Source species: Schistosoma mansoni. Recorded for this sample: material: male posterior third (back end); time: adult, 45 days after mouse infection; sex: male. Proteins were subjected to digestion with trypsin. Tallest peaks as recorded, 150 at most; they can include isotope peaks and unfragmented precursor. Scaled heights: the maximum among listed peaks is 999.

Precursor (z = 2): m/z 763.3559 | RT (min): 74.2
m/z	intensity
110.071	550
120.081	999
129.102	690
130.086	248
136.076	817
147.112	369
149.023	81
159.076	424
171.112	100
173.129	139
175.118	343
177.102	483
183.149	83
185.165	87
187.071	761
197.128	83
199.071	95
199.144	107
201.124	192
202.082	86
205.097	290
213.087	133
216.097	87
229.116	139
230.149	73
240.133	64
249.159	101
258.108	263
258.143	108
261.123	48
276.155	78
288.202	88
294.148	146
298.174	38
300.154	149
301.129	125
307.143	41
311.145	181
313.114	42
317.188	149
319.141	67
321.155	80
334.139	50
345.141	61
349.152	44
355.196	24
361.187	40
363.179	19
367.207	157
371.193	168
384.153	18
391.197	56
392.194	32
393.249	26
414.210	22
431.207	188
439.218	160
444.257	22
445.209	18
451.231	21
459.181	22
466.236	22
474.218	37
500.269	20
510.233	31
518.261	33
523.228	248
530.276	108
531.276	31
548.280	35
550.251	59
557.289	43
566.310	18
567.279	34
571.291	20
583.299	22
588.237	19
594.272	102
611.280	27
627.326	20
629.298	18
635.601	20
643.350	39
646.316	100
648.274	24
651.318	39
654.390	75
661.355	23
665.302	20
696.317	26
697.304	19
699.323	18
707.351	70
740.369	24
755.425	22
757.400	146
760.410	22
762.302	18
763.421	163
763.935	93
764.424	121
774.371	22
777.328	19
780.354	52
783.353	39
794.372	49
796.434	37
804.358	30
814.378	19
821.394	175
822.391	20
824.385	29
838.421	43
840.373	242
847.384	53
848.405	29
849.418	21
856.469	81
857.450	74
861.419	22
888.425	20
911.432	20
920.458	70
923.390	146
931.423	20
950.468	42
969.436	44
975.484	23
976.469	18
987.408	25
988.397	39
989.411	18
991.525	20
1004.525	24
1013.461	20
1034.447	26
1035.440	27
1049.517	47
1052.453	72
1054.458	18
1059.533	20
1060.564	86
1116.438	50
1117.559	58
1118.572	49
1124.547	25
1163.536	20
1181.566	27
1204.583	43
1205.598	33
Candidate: DAASGGFVNLYHM[Oxidation]K (almost certain, 99%)
Mods: oxidation on M13; Formula: C67H100N18O21S; Share of listed intensity explained: 48%; Bonds covered: 12 of 13; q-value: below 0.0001; Protein: Proteasome subunit beta (A0A5K4F079); Residues: 229-242; Taxon: Schistosoma mansoni; Precursor neutral mass: 1524.697 Da; Residues whose order the peaks leave open: D1-A2
Explained peaks:
m/z 147.112: y1
m/z 294.148: y2
m/z 431.207: y3
m/z 594.272: y4
m/z 707.351: y5
m/z 821.394: y6
m/z 920.458: y7
m/z 1124.547: y9
m/z 1181.566: y10
m/z 187.071: b2
m/z 258.108: b3
m/z 345.141: b4
m/z 459.181: b6
m/z 129.102: y1-H2O
m/z 130.086: y1-NH3
m/z 230.149: y2-CH4SO
m/z 367.207: y3-CH4SO
m/z 757.400: y6-CH4SO
m/z 804.358: y6-NH3
m/z 856.469: y7-CH4SO
m/z 384.153: b5-H2O
m/z 588.237: b7-H2O
m/z 159.076: a2
m/z 202.082: internal SGG
m/z 216.097: internal ASG
m/z 301.129: internal YH
m/z 349.152: internal SGGF
m/z 361.187: internal FVN
m/z 391.197: internal NLY
m/z 414.210: internal LYH
m/z 110.071: imm. H
m/z 120.081: imm. F
m/z 136.076: imm. Y
m/z 822.391: y6 isotope
Likely also present: GFGFEM[Oxidation]GSEQYEK, charge 2, m/z 762.82; its peaks: b2 205.097, y2 276.155, y3 439.218, y4 567.279, y5 696.317, y6 783.353, y7 840.373, y8 987.408